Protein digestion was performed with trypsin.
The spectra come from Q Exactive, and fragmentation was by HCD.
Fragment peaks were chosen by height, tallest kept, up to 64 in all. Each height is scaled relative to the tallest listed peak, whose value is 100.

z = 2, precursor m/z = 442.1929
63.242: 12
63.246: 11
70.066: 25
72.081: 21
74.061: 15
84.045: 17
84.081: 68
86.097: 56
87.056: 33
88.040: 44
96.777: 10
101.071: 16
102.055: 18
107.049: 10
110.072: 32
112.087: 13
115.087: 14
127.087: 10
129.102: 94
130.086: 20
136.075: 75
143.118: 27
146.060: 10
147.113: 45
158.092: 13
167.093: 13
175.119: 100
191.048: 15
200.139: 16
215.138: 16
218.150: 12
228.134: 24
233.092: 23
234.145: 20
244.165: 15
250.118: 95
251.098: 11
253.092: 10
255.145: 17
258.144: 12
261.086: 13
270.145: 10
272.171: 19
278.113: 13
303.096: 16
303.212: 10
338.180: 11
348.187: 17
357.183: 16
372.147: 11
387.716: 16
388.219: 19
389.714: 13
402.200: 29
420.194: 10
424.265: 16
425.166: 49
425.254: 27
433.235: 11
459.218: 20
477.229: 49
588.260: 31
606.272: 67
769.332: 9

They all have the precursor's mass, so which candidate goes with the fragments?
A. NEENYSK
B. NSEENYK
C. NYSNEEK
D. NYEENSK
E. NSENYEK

Choice D, NYEENSK. b and y ions matched in the spectrum: 3 for A, 2 for B, 4 for C, 7 for D and 2 for E.

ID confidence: very high, 99%
Fragment ions:
147.113 → y1+
234.145 → y2+
348.187 → y3+
477.229 → y4+
606.272 → y5+
769.332 → y6+
278.113 → b2+
129.102 → y1-H2O+
130.086 → y1-NH3+
459.218 → y4-H2O+
588.260 → y5-H2O+
261.086 → b2-NH3+
87.056 → a1+
250.118 → a2+
84.045 → imm E-H2O
84.081 → imm K-NH3
102.055 → imm E
136.075 → imm Y